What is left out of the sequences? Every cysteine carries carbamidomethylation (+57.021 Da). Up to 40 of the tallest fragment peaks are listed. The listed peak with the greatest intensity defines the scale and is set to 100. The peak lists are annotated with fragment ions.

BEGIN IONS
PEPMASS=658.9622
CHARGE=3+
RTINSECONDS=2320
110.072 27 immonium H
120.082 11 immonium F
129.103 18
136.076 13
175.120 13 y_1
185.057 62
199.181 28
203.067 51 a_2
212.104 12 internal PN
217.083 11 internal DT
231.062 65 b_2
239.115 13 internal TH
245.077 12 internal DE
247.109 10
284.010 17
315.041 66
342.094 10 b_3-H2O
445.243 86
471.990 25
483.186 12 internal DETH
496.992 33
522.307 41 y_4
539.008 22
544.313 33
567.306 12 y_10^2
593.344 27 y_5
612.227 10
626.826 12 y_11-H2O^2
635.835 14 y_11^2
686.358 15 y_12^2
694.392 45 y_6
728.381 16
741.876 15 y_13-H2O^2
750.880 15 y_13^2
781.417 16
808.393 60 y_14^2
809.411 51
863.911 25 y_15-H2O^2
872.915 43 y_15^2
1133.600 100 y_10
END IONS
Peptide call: DDEDETHPNIDTASLFR (99%)
Formula: C82H123N23O34; Calculated monoisotopic mass: 1973.8603 Da; Mass error: +2.3 ppm; Matched intensity: 57%; Protein: Hsp90 co-chaperone Cdc37 (CDC37, Q16543); Precursor neutral mass: 1973.865 Da

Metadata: Source organism: Homo sapiens. Fragmented by HCD.